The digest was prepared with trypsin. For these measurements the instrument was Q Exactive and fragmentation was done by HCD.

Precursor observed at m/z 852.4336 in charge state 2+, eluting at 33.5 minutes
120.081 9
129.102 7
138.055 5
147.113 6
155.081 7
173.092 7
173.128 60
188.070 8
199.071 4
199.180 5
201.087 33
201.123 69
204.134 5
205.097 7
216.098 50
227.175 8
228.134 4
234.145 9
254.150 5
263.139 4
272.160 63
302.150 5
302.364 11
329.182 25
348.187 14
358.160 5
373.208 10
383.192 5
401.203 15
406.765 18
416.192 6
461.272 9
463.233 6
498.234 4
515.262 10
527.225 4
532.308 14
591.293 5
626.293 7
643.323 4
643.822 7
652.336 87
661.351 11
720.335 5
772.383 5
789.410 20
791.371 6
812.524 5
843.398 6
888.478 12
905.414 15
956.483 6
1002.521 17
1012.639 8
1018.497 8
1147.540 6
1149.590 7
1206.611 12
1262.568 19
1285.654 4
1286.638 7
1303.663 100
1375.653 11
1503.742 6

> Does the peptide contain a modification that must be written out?
Modifications to report: none.

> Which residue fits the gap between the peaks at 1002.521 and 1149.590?
Taking the difference yields 147.069, in agreement with phenylalanine (F), residue mass 147.068.

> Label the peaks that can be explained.
147.113  y1
234.145  y2
348.187  y3
461.272  y4
532.308  y5
661.351  y6
789.410  y7
888.478  y8
1002.521  y9
1149.590  y10
1206.611  y11
1303.663  y12
652.336  y12²⁺
1503.742  y14
201.123  b2
272.160  b3
401.203  b4
129.102  y1-H2O
772.383  y7-NH3
1285.654  y12-H2O
1286.638  y12-NH3
643.822  y12-NH3²⁺
254.150  b3-H2O
383.192  b4-H2O
173.128  a2
373.208  a4
155.081  internal PG
173.092  internal AE-CO
201.087  internal AE
205.097  internal GF
228.134  internal VQ
302.150  internal PGF
416.192  internal PGFN
515.262  internal PGFNV
643.323  internal PGFNVQ
120.081  imm. F

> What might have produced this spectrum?
SIAEPGFNVQEALNSK, 0.99

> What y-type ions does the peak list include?
y1, y2, y3, y4, y5, y6, y7, y8, y9, y10, y11, y12 and y14.

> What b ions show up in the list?
b2, b3 and b4.

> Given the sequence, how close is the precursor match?
The theoretical m/z is 852.4336, which gives an error of 0.0 ppm.